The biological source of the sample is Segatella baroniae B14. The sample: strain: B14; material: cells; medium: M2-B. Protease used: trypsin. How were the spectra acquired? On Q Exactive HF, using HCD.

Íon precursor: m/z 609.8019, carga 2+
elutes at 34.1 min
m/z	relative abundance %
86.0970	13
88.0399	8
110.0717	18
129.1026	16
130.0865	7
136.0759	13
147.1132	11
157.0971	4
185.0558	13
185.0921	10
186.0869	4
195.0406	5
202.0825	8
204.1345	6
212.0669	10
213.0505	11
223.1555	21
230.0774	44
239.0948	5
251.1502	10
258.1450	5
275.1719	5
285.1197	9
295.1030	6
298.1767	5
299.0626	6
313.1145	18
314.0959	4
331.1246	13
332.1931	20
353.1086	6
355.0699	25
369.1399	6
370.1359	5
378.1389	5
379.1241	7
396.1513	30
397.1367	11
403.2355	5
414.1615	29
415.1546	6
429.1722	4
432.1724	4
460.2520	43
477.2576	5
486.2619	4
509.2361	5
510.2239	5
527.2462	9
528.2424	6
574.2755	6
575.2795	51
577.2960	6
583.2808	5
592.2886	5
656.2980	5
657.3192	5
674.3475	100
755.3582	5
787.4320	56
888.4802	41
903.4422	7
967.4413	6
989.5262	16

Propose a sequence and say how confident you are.
DNTTIVN[Deamidated]GAGQK (confidence 0.99)

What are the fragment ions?
- 674.3475: y7+
- 787.4320: y8+
- 575.2795: y6+
- 230.0774: b2+
- 460.2520: y5+
- 888.4802: y9+
- 414.1615: b4-H2O+
- 332.1931: y3+
- 313.1145: b3-H2O+
- 989.5262: y10+
- 129.1026: y1-H2O+
- 86.0970: immonium L/I
- 331.1246: b3+
- 147.1132: y1+
- 213.0505: b2-NH3+
- 212.0669: b2-H2O+
- 527.2462: b5-H2O+
- 202.0825: a2+
- 88.0399: a1+
- 130.0865: y1-NH3+
- 275.1719: y2+
- 657.3192: y7-NH3+
- 258.1450: y2-NH3+
- 186.0869: int GQ
- 486.2619: y10-H2O++
- 432.1724: b4+
- 314.0959: b3-NH3+

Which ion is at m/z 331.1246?
Assignment for m/z 331.1246: b3+, i.e. the first 3 residues (DNT), charge 1+.